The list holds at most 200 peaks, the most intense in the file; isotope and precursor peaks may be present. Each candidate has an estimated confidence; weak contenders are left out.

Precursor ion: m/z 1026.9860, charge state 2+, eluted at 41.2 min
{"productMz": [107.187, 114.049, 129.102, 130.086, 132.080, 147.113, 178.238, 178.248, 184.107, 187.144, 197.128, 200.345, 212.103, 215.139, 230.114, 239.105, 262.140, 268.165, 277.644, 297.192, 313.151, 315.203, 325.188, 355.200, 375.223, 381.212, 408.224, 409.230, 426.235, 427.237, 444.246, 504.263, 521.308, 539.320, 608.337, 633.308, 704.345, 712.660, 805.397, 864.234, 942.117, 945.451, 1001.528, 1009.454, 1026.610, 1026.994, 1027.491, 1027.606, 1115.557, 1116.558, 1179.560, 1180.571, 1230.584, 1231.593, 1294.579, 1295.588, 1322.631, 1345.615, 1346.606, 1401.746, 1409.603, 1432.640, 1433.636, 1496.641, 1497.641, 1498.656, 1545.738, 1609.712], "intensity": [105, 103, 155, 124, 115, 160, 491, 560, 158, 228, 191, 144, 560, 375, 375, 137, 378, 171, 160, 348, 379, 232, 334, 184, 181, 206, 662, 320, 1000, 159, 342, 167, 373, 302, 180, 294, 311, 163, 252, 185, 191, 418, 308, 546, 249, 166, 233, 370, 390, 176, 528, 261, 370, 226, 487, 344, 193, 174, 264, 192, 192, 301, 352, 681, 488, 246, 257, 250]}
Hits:
  AGTLTISDN(+0.98)GIGM(+15.99)TAEEIDK, high, 99%
Elemental formula: C84H141N21O36S
Monoisotopic mass: 2051.9569 Da
Error: +0.3 ppm
Observed mass: 2051.957 Da
Residues whose order the peaks leave open: A1-T3, L4-T5, G10-I11, G12-M13
Annotated peaks:
129.102	y1-H2O
130.086	y1-NH3
147.113	y1
187.144	int TL-CO
197.128	int TL-H2O
212.103	b3-H2O
215.139	int TL
230.114	b3
262.140	y2
325.188	b4-H2O
375.223	y3
426.235	b5-H2O
427.237	b5-H2O isotope
444.246	b5
504.263	y4
539.320	b6-H2O
633.308	y5
704.345	y6
805.397	y7
945.451	y9-CH4SO
1009.454	y9
1115.557	y11-CH4SO
1116.558	y11-CH4SO isotope
1179.560	y11
1180.571	y11 isotope
1230.584	y12-CH4SO
1231.593	y12-CH4SO isotope
1294.579	y12
1295.588	y12 isotope
1345.615	y13-CH4SO
1409.603	y13
1432.640	y14-CH4SO
1433.636	y14-CH4SO isotope
1496.641	y14
1497.641	y14 isotope
1498.656	y14 2nd isotope
1609.712	y15

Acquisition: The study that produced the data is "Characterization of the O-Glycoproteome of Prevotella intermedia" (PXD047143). Origin (species): Prevotella intermedia ATCC 25611 = DSM 20706. Recorded for this sample: strain: ATCC 25611. Proteins were proteolysed with trypsin. Spectra were recorded on Orbitrap Fusion Lumos using HCD fragmentation.